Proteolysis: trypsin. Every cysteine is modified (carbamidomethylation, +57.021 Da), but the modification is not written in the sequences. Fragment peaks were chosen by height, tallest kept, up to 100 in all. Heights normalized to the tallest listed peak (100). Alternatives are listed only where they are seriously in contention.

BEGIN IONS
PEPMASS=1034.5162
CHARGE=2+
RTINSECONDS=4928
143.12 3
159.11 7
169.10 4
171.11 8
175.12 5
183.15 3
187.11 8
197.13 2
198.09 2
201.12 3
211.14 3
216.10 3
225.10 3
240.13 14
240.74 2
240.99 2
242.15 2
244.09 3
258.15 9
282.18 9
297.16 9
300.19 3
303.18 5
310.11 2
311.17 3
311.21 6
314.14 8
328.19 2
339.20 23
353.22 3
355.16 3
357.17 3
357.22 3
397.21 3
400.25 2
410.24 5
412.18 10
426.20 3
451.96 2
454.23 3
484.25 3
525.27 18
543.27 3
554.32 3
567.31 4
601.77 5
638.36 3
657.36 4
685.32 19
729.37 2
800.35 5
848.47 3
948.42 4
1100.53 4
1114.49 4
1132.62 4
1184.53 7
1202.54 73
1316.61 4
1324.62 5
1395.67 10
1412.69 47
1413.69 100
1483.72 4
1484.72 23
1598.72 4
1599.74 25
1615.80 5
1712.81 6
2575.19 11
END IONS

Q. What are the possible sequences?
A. GLSVLDAPLPASFDSNGISHA
Est. probability: 90%

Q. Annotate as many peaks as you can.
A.
1202.54: y12
1412.69: y14
339.20: b4-H2O
685.32: y7
240.13: b3-H2O
1395.67: y14-NH3
258.15: b3
282.18: internal APL
171.11: b2
314.14: y3
187.11: internal SV
159.11: internal SV-CO
1184.53: y12-H2O
601.77: y12++
800.35: y8
169.10: internal AP
1483.72: y15
1598.72: y16
567.31: b6-H2O
484.25: y5
397.21: internal LDAP
300.19: internal LSV
357.22: b4
183.15: internal PL-CO
638.36: b7-H2O
211.14: internal PL
143.12: a2
225.10: internal SH
201.12: internal LS
848.47: b9-H2O
328.19: internal VLD

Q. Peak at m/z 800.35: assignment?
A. m/z 800.35, ion y8, the last 8 residues (DSNGISHA), charge 1+.

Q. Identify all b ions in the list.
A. b2, b3 and b4.

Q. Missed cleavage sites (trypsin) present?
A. Zero.

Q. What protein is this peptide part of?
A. C3H1-type domain-containing protein (SMACR_07683, A0A8S9A226), residues 231 to 251.